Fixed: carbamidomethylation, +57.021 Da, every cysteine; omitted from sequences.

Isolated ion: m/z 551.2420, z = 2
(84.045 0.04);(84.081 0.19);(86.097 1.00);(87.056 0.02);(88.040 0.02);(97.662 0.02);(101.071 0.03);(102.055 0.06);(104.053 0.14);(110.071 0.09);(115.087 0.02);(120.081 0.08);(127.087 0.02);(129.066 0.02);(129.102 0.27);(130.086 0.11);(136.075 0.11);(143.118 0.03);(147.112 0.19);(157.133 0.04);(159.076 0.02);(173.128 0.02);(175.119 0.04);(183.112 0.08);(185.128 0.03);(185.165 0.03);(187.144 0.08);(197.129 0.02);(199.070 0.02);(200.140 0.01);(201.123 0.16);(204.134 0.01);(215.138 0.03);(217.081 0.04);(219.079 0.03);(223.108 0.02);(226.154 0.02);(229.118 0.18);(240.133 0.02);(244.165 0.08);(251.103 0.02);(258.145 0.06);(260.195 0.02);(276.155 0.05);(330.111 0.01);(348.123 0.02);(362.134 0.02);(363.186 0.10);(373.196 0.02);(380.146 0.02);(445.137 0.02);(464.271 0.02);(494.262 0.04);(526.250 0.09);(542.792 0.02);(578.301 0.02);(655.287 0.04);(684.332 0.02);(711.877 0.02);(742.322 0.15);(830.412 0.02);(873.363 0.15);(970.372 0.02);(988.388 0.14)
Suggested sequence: IDMSEYSEK (50%); LDMSEYSEK (50%)
Neutral mass: 1100.469 Da
Fragment annotation (best match):
(84.045 0.04) imm E-H2O;(84.081 0.19) imm K-NH3;(86.097 1.00) imm L/I;(87.056 0.02) none;(88.040 0.02) imm D;(97.662 0.02) none;(101.071 0.03) none;(102.055 0.06) imm E;(104.053 0.14) imm M;(110.071 0.09) none;(115.087 0.02) none;(120.081 0.08) none;(127.087 0.02) none;(129.066 0.02) none;(129.102 0.27) y1-H2O;(130.086 0.11) y1-NH3;(136.075 0.11) imm Y;(143.118 0.03) none;(147.112 0.19) y1;(157.133 0.04) none;(159.076 0.02) none;(173.128 0.02) none;(175.119 0.04) none;(183.112 0.08) none;(185.128 0.03) none;(185.165 0.03) none;(187.144 0.08) none;(197.129 0.02) none;(199.070 0.02) internal-SE-H2O;(200.140 0.01) none;(201.123 0.16) a2;(204.134 0.01) none;(215.138 0.03) none;(217.081 0.04) internal-SE;(219.079 0.03) internal-MS;(223.108 0.02) internal-YS-CO;(226.154 0.02) none;(229.118 0.18) b2;(240.133 0.02) none;(244.165 0.08) none;(251.103 0.02) internal-YS;(258.145 0.06) y2-H2O;(260.195 0.02) none;(276.155 0.05) y2;(330.111 0.01) internal-MSE-H2O;(348.123 0.02) internal-MSE;(362.134 0.02) internal-SEY-H2O;(363.186 0.10) y3;(373.196 0.02) none;(380.146 0.02) internal-SEY;(445.137 0.02) none;(464.271 0.02) none;(494.262 0.04) none;(526.250 0.09) y4;(542.792 0.02) none;(578.301 0.02) none;(655.287 0.04) y5;(684.332 0.02) none;(711.877 0.02) none;(742.322 0.15) y6;(830.412 0.02) none;(873.363 0.15) y7;(970.372 0.02) y8-H2O;(988.388 0.14) y8

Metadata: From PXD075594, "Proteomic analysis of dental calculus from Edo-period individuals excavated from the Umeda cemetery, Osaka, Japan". Sample conditions: organism: Homo sapiens; material: dental calculus (archaeological). Peptides were generated by digestion with trypsin. How were the spectra acquired? On Q Exactive Plus, using HCD.